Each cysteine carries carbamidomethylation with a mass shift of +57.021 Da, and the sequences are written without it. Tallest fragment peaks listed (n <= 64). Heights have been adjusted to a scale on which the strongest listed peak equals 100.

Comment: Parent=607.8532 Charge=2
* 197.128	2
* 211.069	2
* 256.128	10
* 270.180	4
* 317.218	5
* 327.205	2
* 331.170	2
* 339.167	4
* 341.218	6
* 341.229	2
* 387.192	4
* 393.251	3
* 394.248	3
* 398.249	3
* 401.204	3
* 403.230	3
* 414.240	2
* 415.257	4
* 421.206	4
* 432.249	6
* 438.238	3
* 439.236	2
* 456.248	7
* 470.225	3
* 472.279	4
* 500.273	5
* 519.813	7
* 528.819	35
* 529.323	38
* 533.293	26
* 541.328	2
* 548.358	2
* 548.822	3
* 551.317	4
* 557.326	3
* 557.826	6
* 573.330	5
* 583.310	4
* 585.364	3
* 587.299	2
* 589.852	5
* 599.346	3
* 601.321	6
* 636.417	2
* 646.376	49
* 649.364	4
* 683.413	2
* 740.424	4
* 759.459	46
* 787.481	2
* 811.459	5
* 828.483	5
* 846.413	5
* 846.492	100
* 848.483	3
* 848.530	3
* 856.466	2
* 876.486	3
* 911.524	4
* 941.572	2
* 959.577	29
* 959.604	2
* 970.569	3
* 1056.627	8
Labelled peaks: y3 +AVK 317.22; y4 +D 432.25; y5 +T 533.29; y6 +L 646.38; y7 +L 759.46; y8 +S 846.49; y9 +L 959.58; y10 +P 1056.63; y10^2 528.82; y11^2 +G 557.33; b3 +TGP 256.13; b5 +LS 456.25; y4-18 414.24; y8-18 828.48; y9-18 941.57; y10-18^2 519.81; y11-17^2 548.82; b5-18 438.24; b6-18 551.32; p-17^2 599.35; internal-LTDA 401.20; internal-SLLT 415.26; y10^2 iso1 529.32
Likeliest peptide: TGPLSLLTDAVK
Certainty: 99%
Molecular formula: C54H95N13O18; Calculated mass: 1213.6918 Da; Error: +0.0 ppm; Intensity explained: 74%; Cleavages seen: 9 of 11; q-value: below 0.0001; Source protein: Small nuclear ribonucleoprotein Sm D2 (BJG266_LOCUS33326, A0A815IEY3); Residues: 28-39; Residues the ladder does not order: A10-K12

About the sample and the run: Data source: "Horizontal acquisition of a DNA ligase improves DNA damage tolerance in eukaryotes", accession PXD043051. The analysed material came from Adineta vaga. Experimental condition: material: whole animal soluble protein extract. The digestion used trypsin. The spectra were recorded on timsTOF Pro.